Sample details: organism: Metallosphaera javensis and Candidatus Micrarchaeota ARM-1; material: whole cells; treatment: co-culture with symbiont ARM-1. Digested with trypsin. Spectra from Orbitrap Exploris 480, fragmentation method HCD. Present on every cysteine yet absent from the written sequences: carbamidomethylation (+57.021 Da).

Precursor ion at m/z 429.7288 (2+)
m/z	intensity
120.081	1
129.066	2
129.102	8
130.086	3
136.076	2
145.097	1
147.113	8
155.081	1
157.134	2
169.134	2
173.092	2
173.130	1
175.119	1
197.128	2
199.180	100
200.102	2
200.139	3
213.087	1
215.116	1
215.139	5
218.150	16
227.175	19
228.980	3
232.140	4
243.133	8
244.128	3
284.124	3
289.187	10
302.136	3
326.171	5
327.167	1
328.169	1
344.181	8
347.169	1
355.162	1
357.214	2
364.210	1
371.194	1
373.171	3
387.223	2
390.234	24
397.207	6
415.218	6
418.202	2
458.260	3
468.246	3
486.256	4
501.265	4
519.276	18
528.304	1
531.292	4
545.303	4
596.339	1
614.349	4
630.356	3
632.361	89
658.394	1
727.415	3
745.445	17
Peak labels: 175.119 (y1 +R), 232.140 (y2 +G), 347.169 (y3 +D), 418.202 (y4 +A), 531.292 (y5 +L), 630.356 (y6 +V), 727.415 (y7 +P), 364.210 (y7++), 328.169 (b3 +MPV), 215.116 (y2-NH3)
Best match: MPVLADGR [90%]
Error: +0.1 ppm
Share of listed intensity explained: 5%
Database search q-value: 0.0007
Observed mass: 857.443 Da
Residues whose order the peaks leave open: none